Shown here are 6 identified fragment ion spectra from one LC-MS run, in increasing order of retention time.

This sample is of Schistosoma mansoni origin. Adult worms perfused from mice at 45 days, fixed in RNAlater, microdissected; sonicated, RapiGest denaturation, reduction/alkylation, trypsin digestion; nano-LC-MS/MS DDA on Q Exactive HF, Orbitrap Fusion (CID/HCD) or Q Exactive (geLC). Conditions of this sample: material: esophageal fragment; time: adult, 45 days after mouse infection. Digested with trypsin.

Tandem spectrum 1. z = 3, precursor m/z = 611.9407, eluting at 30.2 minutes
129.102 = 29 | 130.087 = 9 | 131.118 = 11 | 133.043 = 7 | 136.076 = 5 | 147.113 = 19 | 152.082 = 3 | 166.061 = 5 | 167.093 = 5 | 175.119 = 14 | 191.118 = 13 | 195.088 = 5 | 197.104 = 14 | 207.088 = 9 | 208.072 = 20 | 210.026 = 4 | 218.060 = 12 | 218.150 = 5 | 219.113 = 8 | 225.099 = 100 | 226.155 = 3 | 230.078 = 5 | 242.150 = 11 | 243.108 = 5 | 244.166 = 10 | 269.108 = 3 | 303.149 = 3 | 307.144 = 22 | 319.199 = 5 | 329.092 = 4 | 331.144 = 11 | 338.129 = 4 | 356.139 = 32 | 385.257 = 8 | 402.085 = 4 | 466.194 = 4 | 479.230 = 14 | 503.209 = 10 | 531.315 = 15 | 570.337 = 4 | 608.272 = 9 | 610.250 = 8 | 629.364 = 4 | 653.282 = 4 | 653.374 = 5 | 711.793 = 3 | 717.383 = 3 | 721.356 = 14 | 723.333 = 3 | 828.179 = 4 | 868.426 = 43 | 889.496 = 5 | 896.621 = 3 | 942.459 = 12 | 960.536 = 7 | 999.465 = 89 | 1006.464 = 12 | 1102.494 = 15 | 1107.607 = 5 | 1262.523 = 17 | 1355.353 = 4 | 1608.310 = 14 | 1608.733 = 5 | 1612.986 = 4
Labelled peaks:
147.113 y1
307.144 y2
610.250 y5
723.333 y6
1102.494 y11
1262.523 y12
242.150 b2
129.102 y1-H2O
130.087 y1-NH3
133.043 imm(C(cam))
Candidate sequences:
1) IQC[Carbamidomethyl]GIC[Carbamidomethyl]GGAGHLSTDC[Carbamidomethyl]K: 0.90
Theoretical neutral mass: 1832.7968 Da
Error: +1.9 ppm
Backbone bonds with an ion: 7 of 16
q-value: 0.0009
Residues the ladder does not order: I1-Q2, C3-I5, G7-H11, S13-D15

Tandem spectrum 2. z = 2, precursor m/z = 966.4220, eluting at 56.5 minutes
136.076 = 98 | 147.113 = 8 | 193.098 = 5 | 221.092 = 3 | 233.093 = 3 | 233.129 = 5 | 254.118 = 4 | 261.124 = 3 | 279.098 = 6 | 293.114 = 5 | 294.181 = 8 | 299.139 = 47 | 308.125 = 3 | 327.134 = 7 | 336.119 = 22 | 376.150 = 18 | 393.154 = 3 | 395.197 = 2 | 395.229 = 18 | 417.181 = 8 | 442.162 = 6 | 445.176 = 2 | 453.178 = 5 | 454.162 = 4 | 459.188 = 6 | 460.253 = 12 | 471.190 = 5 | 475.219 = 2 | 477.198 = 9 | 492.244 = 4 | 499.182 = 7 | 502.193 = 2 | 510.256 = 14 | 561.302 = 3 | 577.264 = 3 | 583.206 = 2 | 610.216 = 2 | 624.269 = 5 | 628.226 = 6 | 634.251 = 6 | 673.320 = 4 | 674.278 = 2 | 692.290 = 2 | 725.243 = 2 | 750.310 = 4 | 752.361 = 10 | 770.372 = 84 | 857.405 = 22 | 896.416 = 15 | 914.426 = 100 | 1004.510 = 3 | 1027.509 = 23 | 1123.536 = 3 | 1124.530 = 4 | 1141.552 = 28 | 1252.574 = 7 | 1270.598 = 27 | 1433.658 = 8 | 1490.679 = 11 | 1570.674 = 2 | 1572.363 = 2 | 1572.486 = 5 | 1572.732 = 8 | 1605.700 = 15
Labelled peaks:
147.113 y1
294.181 y2
395.229 y3
510.256 y4
673.320 y5
770.372 y6
857.405 y7
914.426 y8
1027.509 y9
1141.552 y10
1270.598 y11
1433.658 y12
1490.679 y13
1605.700 y14
327.134 b2
442.162 b3
499.182 b4
492.244 y4-H2O
752.361 y6-H2O
896.416 y8-H2O
1123.536 y10-H2O
1124.530 y10-NH3
1252.574 y11-H2O
299.139 a2
471.190 a4
193.098 internal GY-CO
221.092 internal GY
233.129 internal PY-CO
261.124 internal PY
279.098 internal YD
293.114 internal YE
336.119 internal YDG
376.150 internal PYD
477.198 internal PYDT
624.269 internal PYDTF
136.076 imm(Y)
Candidate sequences:
1) YYDGYENIGSPYDTFK: 0.99
Theoretical neutral mass: 1930.8261 Da
Error: +1.7 ppm
Backbone bonds with an ion: 14 of 15
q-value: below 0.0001
Residues the ladder does not order: none

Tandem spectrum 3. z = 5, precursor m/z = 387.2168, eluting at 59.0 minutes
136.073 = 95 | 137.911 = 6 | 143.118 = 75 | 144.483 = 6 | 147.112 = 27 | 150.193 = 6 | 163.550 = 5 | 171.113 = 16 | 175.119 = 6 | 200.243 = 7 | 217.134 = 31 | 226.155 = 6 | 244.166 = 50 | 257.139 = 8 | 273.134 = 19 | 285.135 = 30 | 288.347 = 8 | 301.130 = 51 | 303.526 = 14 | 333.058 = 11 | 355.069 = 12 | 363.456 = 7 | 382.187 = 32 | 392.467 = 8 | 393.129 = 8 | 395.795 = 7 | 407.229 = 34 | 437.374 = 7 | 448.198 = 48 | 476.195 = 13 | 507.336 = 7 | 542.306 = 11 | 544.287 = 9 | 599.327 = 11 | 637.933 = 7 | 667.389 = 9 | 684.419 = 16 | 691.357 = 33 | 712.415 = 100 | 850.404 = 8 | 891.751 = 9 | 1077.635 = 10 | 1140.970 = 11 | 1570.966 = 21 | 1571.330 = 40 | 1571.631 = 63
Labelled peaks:
147.112 y1
244.166 y2
407.229 y3
544.287 y4
691.357 y5
171.113 b2
712.415 b6
226.155 y2-H2O
143.118 a2
684.419 a6
257.139 internal FH-CO
273.134 internal HY-CO
285.135 internal FH
301.130 internal HY
382.187 internal PFH
448.198 internal FHY
542.306 internal YKLH
136.073 imm(Y)
Candidate sequences:
1) GLYKLHVYGLPFHYPK: 0.90
Theoretical neutral mass: 1931.0458 Da
Error: +1.0 ppm
Backbone bonds with an ion: 7 of 15
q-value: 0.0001
Residues the ladder does not order: G1-L2, Y3-H6, V7-P11

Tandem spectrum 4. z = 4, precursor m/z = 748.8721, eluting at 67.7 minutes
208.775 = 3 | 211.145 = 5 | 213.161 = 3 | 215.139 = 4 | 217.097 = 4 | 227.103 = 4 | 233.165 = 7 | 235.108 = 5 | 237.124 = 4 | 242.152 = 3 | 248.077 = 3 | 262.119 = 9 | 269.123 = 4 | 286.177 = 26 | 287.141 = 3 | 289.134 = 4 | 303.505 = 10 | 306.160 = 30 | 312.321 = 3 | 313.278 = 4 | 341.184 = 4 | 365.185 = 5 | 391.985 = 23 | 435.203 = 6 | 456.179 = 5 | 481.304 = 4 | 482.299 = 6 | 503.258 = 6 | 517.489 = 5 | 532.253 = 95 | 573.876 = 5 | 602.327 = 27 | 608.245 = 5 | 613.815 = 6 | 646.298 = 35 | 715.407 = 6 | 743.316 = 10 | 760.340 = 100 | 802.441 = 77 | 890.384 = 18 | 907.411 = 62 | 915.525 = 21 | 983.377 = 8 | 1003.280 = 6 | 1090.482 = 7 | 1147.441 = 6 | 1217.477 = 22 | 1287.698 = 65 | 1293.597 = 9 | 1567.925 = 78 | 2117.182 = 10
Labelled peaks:
306.160 y2
435.203 y3
532.253 y4
646.298 y5
760.340 y6
907.411 y7
286.177 b3
289.134 y2-NH3
743.316 y6-NH3
890.384 y7-NH3
482.299 b5-H2O
215.139 internal IT
217.097 internal SF-H2O
227.103 internal PE
235.108 internal SF
262.119 internal FN
Candidate sequences:
1) TAIITYHDIGTNHTSFLSLFNNPEMR: 0.90
Theoretical neutral mass: 2991.4549 Da
Error: +1.5 ppm
Backbone bonds with an ion: 7 of 25
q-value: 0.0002
Residues the ladder does not order: T1-I3, I4-L19, M25-R26

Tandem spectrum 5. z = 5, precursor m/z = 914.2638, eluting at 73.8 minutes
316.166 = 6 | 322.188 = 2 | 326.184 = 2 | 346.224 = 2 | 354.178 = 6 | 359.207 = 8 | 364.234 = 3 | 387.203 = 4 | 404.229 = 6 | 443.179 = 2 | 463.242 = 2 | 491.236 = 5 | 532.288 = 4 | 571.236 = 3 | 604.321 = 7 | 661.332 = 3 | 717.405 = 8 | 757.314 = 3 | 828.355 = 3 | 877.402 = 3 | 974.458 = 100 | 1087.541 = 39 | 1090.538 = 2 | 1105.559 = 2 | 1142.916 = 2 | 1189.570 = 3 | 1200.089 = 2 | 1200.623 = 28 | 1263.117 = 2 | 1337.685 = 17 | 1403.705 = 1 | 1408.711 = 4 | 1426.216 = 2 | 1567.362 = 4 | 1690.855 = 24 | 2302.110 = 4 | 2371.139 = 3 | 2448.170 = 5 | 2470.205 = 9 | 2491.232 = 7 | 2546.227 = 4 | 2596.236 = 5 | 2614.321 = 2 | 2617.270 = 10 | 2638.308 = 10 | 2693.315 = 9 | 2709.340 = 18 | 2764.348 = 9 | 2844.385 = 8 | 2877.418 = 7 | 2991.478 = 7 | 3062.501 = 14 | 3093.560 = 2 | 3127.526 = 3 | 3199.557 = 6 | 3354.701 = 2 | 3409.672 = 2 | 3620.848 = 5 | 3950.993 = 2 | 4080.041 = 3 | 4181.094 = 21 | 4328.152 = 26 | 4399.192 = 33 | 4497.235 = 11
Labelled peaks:
404.229 y3
532.288 y4
661.332 y5
877.402 y7
974.458 y8
1087.541 y9
1200.623 y10
1337.685 y11
1408.711 y12
1690.855 y15
3950.993 y34
4080.041 y35
4181.094 y36
4328.152 y37
4399.192 y38
387.203 b4
2371.139 b21
2470.205 b22
2617.270 b23
2764.348 b24
2877.418 b25
359.207 a4
316.166 internal PAF
322.188 internal AHL
354.178 internal PNAA
364.234 internal HLI
443.179 internal PSEE
491.236 internal PNAAH
571.236 internal PSEEQ
604.321 internal PNAAHL
757.314 internal PSEEQW
Candidate sequences:
1) APAFTEAEEEREITSERPEVVVFFIPNAAHLIPSEEQWAK: 0.90
Theoretical neutral mass: 4566.2707 Da
Error: +2.6 ppm
Backbone bonds with an ion: 19 of 39
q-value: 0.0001
Protein: Putative p30 dbc protein (G4VSY1)
Position in protein: 308-347
Species: Schistosoma mansoni
Residues the ladder does not order: A1-P2, A7-V21, P26-A28, S34-E35, W38-K40

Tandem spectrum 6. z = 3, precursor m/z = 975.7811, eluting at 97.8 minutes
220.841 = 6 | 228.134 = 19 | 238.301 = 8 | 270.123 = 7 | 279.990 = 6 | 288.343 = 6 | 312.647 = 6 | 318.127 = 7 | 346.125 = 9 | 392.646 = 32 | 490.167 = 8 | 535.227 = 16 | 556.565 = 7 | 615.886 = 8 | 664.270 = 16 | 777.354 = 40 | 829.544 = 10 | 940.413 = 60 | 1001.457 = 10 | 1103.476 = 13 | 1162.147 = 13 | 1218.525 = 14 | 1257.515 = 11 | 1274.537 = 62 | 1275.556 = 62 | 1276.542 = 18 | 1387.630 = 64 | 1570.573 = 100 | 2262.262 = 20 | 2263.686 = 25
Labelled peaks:
535.227 y4
664.270 y5
777.354 y6
940.413 y7
1103.476 y8
1274.537 y10
1387.630 y11
228.134 b2
1257.515 y10-NH3
1001.457 b9-NH3
346.125 internal TDE
Candidate sequences:
1) NLTDEFLNAYEDILGNYYIENMDR: 0.90
Theoretical neutral mass: 2924.3175 Da
Error: +1.4 ppm
Backbone bonds with an ion: 8 of 23
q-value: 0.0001
Protein: Putative nadh-ubiquinone oxidoreductase 42 kD subunit (G4VN60)
Position in protein: 250-273
Species: Schistosoma mansoni
Residues the ladder does not order: N1-L2, T3-I13, G15-N16, N21-R24